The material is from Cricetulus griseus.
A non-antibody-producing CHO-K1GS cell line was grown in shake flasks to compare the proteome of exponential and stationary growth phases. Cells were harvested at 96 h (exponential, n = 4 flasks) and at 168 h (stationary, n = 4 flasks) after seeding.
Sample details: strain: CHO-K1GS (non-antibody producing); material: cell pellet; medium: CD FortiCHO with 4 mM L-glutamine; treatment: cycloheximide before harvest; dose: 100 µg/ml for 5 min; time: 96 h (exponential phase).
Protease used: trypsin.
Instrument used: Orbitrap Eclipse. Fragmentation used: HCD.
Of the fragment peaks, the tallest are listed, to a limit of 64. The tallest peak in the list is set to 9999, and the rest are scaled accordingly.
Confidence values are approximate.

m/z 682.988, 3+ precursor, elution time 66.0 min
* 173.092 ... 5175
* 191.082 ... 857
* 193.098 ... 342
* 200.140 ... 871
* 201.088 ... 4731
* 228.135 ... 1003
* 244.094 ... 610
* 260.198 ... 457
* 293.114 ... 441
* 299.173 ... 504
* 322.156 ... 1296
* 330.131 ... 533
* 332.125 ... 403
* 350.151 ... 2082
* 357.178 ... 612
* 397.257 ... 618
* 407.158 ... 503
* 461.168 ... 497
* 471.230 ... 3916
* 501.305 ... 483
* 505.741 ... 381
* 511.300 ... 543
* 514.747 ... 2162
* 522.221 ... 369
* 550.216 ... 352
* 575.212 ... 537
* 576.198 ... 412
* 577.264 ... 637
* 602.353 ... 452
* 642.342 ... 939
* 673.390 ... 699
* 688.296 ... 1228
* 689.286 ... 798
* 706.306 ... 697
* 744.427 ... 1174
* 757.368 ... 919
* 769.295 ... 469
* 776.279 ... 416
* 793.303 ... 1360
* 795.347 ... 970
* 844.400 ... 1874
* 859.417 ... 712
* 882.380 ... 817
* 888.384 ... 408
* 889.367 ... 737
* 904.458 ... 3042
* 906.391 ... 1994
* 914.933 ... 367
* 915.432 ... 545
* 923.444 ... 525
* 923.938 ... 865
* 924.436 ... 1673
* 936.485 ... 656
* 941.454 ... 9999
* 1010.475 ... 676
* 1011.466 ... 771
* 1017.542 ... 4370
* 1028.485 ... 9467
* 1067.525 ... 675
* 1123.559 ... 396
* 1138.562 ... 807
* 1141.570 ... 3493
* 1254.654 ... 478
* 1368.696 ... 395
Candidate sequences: {"AEEGYENLLSPSDMNHLK": 0.99}
Modifications: none | Formula: C87H135N23O32S | Share of listed intensity explained: 71% | Bonds covered: 14 of 17 | Measured neutral mass: 2045.942 Da | Stretches of unproven order: A1-E2, G4-Y5, L17-K18
Labelled peaks:
941.45 y8
1028.49 y9
173.09 a2
201.09 b2
471.23 y8^2+
1141.57 y10
514.75 y9^2+
906.39 b8
844.40 y7
924.44 y16^2+ iso1
793.30 b7
228.14 int(NL)
642.34 y5
757.37 y6
200.14 int(NL-28)
923.94 y16^2+
1011.47 y9-17
889.37 b8-17
859.42 y15^2+
1010.48 y9-18
397.26 y3
357.18 int(ENL)
244.09 int(EN)
915.43 y16-17^2+
511.30 y4
330.13 b3
923.44 y8-18
407.16 int(YEN)
1254.65 y11
260.20 y2
293.11 int(YE)
776.28 b7-17
888.38 b8-18
1123.56 y10-18
1368.70 y12
505.74 y9-18^2+
522.22 a5
914.93 y16-18^2+
550.22 b5
Further peaks fit a co-eluting peptide: YWLC(+57.02)AATGPSIK, charge 2, m/z 683.85; its peaks: b2 350.15, y5 501.31, y6 602.35, y7 673.39, y8 744.43, y9 904.46, y10 1017.54